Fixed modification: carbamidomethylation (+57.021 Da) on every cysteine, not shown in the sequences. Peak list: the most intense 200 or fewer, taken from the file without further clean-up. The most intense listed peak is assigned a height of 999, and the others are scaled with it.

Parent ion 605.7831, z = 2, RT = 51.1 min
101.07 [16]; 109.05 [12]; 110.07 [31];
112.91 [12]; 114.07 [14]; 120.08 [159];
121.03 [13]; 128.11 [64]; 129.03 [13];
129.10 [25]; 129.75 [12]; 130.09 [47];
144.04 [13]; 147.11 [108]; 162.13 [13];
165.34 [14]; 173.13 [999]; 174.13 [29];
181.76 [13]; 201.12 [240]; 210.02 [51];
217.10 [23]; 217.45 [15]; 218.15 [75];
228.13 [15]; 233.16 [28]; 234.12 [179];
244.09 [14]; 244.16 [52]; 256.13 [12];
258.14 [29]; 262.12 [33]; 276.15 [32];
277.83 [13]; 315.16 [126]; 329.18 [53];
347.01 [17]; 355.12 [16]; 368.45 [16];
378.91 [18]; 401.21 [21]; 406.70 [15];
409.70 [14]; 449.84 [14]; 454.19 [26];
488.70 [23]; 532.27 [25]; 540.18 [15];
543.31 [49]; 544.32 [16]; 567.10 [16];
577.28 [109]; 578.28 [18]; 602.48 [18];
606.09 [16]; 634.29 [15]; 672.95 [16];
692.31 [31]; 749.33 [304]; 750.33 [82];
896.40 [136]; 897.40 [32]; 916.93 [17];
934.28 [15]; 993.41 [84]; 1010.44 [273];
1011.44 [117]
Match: SINFGDTEEAK
Posterior probability: 0.99
Competing matches: none
PTMs: none; Formula: C51H79N13O21; Calculated monoisotopic mass: 1209.5513 Da; Precursor error: +0.2 ppm; Intensity explained: 78%; Bond coverage: 7 of 10; Measured neutral mass: 1209.552 Da; Cleavage: one end was not made by the enzyme; Order taken from the database: S1-I2, T7-E9
Peak labels: [(120.08, "immonium F"), (129.10, "y1-H2O"), (130.09, "y1-NH3"), (147.11, "y1"), (173.13, "a2"), (174.13, "a2 M+1"), (201.12, "b2"), (218.15, "y2"), (228.13, "int(IN)"), (234.12, "int(NF-CO)"), (262.12, "int(NF)"), (315.16, "b3"), (329.18, "y3-H2O"), (577.28, "y5"), (578.28, "y5 M+1"), (692.31, "y6"), (749.33, "y7"), (750.33, "y7 M+1"), (896.40, "y8"), (897.40, "y8 M+1"), (993.41, "b9"), (1010.44, "y9"), (1011.44, "y9 M+1")]

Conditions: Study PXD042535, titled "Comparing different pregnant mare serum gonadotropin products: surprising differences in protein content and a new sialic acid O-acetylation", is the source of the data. Sample: Equus caballus. 50 µg of each product digested by modified FASP (3K MWCO filter, DTT reduction, iodoacetamide alkylation) with trypsin or GluC for 16 h, C18 ZipTip desalting; LC-MS/MS on Q Exactive. Recorded for this sample: material: pregnant mare serum gonadotropin product; product: company D. Protein digestion was performed with trypsin. Instrument used: Q Exactive.